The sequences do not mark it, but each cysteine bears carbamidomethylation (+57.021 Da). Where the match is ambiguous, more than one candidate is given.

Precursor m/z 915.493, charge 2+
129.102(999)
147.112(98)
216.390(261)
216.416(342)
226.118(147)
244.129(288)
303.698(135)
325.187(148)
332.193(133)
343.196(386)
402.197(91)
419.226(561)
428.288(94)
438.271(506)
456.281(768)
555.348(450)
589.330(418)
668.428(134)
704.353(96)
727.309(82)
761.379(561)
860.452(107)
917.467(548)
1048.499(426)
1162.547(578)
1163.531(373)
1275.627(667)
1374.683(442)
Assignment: VDKIVLNMGVGDAVSNAK, 99%
Elemental formula: C78H136N22O26S; Monoisotopic mass: 1828.9717 Da; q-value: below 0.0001; Taxon: Streptococcus mutans; Measured neutral mass: 1828.971 Da
Matched peaks: y1-H2O at 129.102, y1 at 147.112, int(DK) at 244.129, b3-H2O at 325.187, y3 at 332.193, b3 at 343.196, y4-NH3 at 402.197, y4 at 419.226, a4 at 428.288, b4-H2O at 438.271, b4 at 456.281, b5 at 555.348, y6 at 589.330, b6 at 668.428, y7 at 704.353, y8 at 761.379, y9 at 860.452, y10 at 917.467, y11 at 1048.499, y12 at 1162.547, y13 at 1275.627, y14 at 1374.683

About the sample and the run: The sample material stems from Streptococcus mutans serotype C. The sample: material: cytoplasmic membrane; medium: Terleckyj defined medium; genotype: srtA deletion. The sample was digested using trypsin. Spectra from Q Exactive HF.